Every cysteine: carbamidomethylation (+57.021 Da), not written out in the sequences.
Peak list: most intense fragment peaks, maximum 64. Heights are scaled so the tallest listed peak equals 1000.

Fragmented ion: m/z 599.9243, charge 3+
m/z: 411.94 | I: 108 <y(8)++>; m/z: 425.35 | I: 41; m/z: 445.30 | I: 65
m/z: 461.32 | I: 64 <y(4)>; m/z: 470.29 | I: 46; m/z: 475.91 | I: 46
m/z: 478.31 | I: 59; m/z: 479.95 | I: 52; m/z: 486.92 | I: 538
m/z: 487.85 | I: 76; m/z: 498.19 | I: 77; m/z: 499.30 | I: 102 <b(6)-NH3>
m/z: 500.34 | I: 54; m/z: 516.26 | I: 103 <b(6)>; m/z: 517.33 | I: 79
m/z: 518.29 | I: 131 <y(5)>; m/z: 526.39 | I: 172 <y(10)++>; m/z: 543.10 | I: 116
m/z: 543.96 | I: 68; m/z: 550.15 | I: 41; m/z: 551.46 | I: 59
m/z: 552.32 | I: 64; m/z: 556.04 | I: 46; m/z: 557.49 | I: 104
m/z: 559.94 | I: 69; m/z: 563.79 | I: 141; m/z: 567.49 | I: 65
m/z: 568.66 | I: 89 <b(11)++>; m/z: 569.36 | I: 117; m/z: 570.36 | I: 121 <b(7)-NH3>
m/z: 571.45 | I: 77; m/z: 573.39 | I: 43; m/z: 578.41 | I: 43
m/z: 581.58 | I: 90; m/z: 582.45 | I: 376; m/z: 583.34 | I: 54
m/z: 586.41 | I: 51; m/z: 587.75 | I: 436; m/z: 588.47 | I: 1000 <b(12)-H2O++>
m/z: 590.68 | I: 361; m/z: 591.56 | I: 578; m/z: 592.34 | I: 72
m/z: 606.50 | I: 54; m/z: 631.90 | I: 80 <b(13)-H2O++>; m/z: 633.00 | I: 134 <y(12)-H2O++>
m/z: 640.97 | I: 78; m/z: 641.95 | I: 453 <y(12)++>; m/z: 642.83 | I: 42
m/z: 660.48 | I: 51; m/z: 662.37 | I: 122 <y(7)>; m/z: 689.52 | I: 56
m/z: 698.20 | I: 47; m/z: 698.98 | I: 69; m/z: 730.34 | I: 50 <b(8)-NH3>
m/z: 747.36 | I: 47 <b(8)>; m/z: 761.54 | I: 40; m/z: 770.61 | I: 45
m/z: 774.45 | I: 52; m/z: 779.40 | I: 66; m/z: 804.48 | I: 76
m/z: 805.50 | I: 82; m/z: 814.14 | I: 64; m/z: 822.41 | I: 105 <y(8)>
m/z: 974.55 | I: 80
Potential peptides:
  GNSGSLACTQCGSGGTQR (prob. 0.99)
Modifications: only the fixed ones
Observed mass: 1796.751 Da
Order taken from the database: G1-L6, A7-C8, T9-Q10, G12-S13, G15-R18

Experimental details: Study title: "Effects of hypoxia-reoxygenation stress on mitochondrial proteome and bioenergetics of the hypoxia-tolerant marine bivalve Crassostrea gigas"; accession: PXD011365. The sample originates from Magallana gigas. Conditions of this sample: material: gill mitochondria; extract: phosphoprotein-enriched mitochondrial proteins. Protease: trypsin. The data were collected using CID fragmentation. The fragment scans are low resolution (about ±0.5 m/z).